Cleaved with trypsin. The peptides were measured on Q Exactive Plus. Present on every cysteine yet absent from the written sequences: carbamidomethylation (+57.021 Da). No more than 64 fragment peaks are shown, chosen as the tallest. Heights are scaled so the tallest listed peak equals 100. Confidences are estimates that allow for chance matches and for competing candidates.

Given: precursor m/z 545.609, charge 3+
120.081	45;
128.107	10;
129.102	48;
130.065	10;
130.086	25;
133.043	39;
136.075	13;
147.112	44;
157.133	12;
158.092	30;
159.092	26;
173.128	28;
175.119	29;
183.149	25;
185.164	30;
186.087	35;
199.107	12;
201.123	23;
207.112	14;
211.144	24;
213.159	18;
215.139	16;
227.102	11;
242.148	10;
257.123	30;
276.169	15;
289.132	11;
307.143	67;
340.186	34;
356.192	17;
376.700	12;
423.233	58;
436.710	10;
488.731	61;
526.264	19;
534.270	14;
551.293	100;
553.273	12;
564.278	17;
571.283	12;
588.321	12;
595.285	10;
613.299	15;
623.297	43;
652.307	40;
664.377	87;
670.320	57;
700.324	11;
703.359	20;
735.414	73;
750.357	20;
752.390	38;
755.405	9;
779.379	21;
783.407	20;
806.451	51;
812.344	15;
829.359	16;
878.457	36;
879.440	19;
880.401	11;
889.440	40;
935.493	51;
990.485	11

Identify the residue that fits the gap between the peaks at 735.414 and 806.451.
The difference is 71.037, which corresponds to alanine (A), residue mass 71.037.

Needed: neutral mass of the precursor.
The calculation (m/z − 1.00728) × 3 returns 1633.805 Da.

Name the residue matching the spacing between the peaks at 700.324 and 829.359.
The residue mass of glutamate (E) is 129.043, which matches the gap of 129.035.

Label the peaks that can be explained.
175.119 = y1 +R | 276.169 = y2 +T | 423.233 = y3 +F | 551.293 = y4 +Q | 664.377 = y5 +L | 735.414 = y6 +A | 806.451 = y7 +A | 935.493 = y8 +E | 186.087 = b2 +NA | 257.123 = b3 +A | 356.192 = b4 +V | 571.283 = b6 +NT | 700.324 = b7 +E | 829.359 = b8 +E | 534.270 = y4-NH3 | 553.273 = b6-H2O | 812.344 = b8-NH3 | 158.092 = a2 | 242.148 = internal-LQ | 120.081 = imm F

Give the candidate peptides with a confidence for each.
NAAVNTEEAALQFTR - 99%

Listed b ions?
b2, b3, b4, b6, b7 and b8.

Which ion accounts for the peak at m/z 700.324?
The peak at m/z 700.324 is b7: the first 7 residues (NAAVNTE), charge 1+.